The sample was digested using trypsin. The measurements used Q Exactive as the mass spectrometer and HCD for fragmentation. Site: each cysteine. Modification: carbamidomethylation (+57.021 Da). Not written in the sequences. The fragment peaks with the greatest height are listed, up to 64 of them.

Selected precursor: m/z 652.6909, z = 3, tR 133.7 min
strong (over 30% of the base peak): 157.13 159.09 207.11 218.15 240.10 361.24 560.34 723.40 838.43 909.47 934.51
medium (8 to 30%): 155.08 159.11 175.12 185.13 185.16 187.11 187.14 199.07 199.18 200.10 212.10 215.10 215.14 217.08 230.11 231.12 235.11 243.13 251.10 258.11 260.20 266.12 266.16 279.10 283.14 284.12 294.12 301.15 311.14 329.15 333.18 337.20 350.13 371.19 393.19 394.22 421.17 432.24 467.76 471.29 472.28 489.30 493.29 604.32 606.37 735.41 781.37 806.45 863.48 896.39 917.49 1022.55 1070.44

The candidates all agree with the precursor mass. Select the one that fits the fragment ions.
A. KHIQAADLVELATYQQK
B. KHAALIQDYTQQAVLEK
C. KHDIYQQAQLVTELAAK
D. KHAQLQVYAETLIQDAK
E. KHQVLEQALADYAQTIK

E fits best. Ion matches (b and y): 1 for A, 2 for B, 2 for C, 6 for D and 17 for E.

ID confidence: 0.99
Matched peaks:
int(AL-28)	157.13
int(AL)	185.13
int(TI-28)	187.14
int(QA)	200.10
int(YA-28)	207.11
int(QT-18)	212.10
int(TI)	215.14
int(QT)	230.11
int(YA)	235.11
int(EQ-18)	240.10
int(LE)	243.13
int(DY-28)	251.10
int(EQ)	258.11
y2	260.20
int(HQ)	266.12
b2	266.16
int(DY)	279.10
int(AQT-18)	283.14
int(AQT)	301.15
int(EQA-18)	311.14
int(EQA)	329.15
int(ADY)	350.13
y3	361.24
int(LEQ)	371.19
b3	394.22
int(ADYA)	421.17
b7(2+)	432.24
b8(2+)	467.76
y4-18	471.29
y4-17	472.28
y4	489.30
b4	493.29
y5	560.34
b5	606.37
y6	723.40
b6	735.41
y7	838.43
b7	863.48
y8	909.47
b8-17	917.49
b8	934.51
y9	1022.55